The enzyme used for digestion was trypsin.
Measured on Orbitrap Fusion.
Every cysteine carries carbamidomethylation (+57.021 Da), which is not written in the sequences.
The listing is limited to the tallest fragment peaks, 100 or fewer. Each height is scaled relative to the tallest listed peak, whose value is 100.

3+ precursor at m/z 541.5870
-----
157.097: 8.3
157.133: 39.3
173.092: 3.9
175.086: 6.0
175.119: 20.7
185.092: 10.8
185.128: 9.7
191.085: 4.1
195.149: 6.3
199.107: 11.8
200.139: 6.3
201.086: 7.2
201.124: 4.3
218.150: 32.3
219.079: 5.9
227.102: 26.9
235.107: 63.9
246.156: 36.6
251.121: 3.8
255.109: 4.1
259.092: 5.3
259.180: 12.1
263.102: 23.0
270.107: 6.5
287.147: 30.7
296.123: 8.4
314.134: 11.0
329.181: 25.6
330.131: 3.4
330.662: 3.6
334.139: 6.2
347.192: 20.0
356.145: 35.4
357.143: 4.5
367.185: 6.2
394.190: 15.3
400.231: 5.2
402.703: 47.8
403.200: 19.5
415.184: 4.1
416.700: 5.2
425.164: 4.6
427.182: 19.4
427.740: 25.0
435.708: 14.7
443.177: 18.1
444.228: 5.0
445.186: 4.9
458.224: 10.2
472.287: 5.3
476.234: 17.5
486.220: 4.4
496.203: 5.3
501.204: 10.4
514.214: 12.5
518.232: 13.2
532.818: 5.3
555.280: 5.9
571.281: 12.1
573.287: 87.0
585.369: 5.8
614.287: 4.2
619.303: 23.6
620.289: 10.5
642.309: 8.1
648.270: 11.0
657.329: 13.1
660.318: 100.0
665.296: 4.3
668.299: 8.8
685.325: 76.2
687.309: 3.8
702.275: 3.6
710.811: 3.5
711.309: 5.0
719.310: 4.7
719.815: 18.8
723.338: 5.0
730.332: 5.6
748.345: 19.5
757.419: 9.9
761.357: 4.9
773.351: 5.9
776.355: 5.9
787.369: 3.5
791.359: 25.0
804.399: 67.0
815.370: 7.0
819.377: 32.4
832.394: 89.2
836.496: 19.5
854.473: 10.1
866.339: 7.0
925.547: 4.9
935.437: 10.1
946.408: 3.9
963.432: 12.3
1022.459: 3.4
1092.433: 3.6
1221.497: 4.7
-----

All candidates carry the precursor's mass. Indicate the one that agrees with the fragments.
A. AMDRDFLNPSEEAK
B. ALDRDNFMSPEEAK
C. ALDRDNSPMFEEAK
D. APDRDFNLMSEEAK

Candidate B: ALDRDNFMSPEEAK. Tally of matched b and y ions: 8 for A, 16 for B, 8 for C and 4 for D.

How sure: 99%
Peak identities: 157.097 = internal SP-CO, 157.133 = a2, 173.092 = internal EA-CO, 185.092 = internal SP, 185.128 = b2, 191.085 = internal MS-CO, 199.107 = internal PE-CO, 200.139 = y2-H2O, 201.086 = internal EA, 201.124 = y2-NH3, 218.150 = y2, 219.079 = internal MS, 227.102 = internal PE, 259.092 = internal EE, 287.147 = y5^2, 296.123 = internal SPE-H2O, 314.134 = internal SPE, 329.181 = y3-H2O, 330.131 = internal EEA, 330.662 = y6^2, 347.192 = y3, 356.145 = internal PEE, 416.700 = b7^2, 427.182 = internal PEEA, 443.177 = internal SPEE, 458.224 = y4-H2O, 476.234 = y4, 501.204 = internal DRDN, 555.280 = y5-H2O, 571.281 = b5, 573.287 = y5, 642.309 = y6-H2O, 657.329 = a6, 660.318 = y6, 668.299 = b6-NH3, 685.325 = b6, 710.811 = y12-H2O^2, 711.309 = y12-H2O^2 M+1, 719.815 = y12^2, 773.351 = y7-H2O, 776.355 = y13^2, 791.359 = y7, 804.399 = a7, 815.370 = b7-NH3, 832.394 = b7, 935.437 = a8, 946.408 = b8-NH3, 963.432 = b8